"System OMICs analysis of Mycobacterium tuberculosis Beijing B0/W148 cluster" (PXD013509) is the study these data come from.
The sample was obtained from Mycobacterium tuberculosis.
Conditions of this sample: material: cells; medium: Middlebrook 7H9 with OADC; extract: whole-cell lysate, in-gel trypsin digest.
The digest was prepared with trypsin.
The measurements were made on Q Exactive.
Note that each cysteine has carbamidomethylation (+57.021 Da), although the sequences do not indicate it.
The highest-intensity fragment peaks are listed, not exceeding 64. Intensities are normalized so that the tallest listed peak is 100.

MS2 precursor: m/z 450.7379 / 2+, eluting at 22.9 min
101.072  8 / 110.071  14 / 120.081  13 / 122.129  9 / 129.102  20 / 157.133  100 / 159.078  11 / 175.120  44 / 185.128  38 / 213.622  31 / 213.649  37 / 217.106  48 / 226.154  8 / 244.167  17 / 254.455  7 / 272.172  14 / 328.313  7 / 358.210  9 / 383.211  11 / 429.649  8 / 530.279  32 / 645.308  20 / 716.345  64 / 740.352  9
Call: ALADFAHR
Estimated probability: 99%
Modifications: none
Backbone bonds with an ion: 5 of 7
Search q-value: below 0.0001
Source protein: CRP-like cAMP-activated global transcriptional regulator (crp, P9WMH3)
Protein's organism: Mycobacterium tuberculosis
Measured neutral mass: 899.461 Da
Stretches of unproven order: A1-L2, A6-H7
What each peak is:
175.120 y(1)
383.211 y(3)
530.279 y(4)
645.308 y(5)
716.345 y(6)
185.128 b(2)
157.133 a(2)
110.071 immonium H
120.081 immonium F